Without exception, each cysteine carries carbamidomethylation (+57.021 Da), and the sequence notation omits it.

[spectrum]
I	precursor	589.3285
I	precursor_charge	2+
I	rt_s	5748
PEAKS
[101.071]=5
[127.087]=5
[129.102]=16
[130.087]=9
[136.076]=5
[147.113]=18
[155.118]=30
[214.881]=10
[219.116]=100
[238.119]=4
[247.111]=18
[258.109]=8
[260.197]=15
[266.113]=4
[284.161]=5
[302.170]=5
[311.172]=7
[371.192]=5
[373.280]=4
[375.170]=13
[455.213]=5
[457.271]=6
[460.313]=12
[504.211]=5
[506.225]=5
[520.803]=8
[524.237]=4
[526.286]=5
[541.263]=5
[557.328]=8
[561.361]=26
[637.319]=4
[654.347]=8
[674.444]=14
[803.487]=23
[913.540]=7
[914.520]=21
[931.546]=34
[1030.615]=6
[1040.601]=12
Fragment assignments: 101.071: Imm-Q; 129.102: y1-H2O; 130.087: y1-NH3; 147.113: y1; 219.116: a2; 247.111: b2; 258.109: int(QE); 260.197: y2; 284.161: int(ITS-H2O); 302.170: int(ITS); 311.172: b3-CH4SO; 371.192: int(QEI); 373.280: y3; 375.170: b3; 457.271: y8-H2O++; 460.313: y4; 504.211: b4; 557.328: prec-CH4SO++; 561.361: y5; 654.347: b6-CH4SO; 674.444: y6; 803.487: y7; 913.540: y8-H2O; 914.520: y8-NH3; 931.546: y8; 1030.615: y9
Sequences that fit:
1) M[+15.9949]VQEITSIIK - 99%
PTMs: oxidation on M1 | Calculated mass: 1176.6424 Da | Share of listed intensity explained: 79% | Backbone bonds with an ion: 9 of 9 | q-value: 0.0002

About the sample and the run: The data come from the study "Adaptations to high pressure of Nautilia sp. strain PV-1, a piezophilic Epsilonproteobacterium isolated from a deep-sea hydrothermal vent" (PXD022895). Sample organism: Nautilia sp. PV-1. Conditions of this sample: strain: PV-1; material: cells; genome: NZ_CP026530. Proteolysis: trypsin. The mass spectrometer was Q Exactive HF.